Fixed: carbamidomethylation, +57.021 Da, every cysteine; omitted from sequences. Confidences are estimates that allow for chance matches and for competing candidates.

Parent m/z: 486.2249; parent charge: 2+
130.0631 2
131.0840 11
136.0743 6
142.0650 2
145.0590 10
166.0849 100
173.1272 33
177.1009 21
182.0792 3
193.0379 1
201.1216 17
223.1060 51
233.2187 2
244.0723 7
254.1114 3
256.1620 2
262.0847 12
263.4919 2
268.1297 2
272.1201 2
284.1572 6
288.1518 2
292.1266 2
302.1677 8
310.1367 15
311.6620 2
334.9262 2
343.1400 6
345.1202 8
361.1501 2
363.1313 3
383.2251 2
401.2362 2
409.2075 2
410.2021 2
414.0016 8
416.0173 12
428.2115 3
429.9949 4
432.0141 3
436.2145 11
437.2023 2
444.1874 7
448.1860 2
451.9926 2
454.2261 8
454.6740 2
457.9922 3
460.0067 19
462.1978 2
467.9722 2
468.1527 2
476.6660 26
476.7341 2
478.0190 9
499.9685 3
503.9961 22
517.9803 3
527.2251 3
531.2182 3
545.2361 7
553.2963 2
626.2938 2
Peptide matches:
1. SITCTVSGF	50%
2. SLTCTVSGF	50%
The I/L forms fit the peaks equally well.
Neutral mass: 970.435 Da
Matched peaks for the leading candidate: 166.08 -> y1+, 223.11 -> y2+, 173.13 -> a2+, 201.12 -> b2+, 310.14 -> y3+, 262.08 -> int. TC, 145.06 -> int. SG, 302.17 -> b3+, 345.12 -> int. TCT-H2O, 545.24 -> b5-H2O+, 444.19 -> b4-H2O+, 244.07 -> int. TC-H2O, 343.14 -> int. CTV-H2O, 284.16 -> b3-H2O+, 363.13 -> int. TCT, 462.20 -> b4+, 409.21 -> y4+, 361.15 -> int. CTV, 292.13 -> y3-H2O+, 288.15 -> int. TVS

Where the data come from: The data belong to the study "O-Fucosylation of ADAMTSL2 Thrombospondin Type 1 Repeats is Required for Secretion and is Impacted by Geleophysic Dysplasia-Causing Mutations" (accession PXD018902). The analysed material came from Mus musculus. Recorded for this sample: strain: HEK293T (expression host); material: purified recombinant ADAMTSL2-Myc-6xHis protein. Digestion enzyme: chymotrypsin. Instrument: Q Exactive (fragmentation by HCD).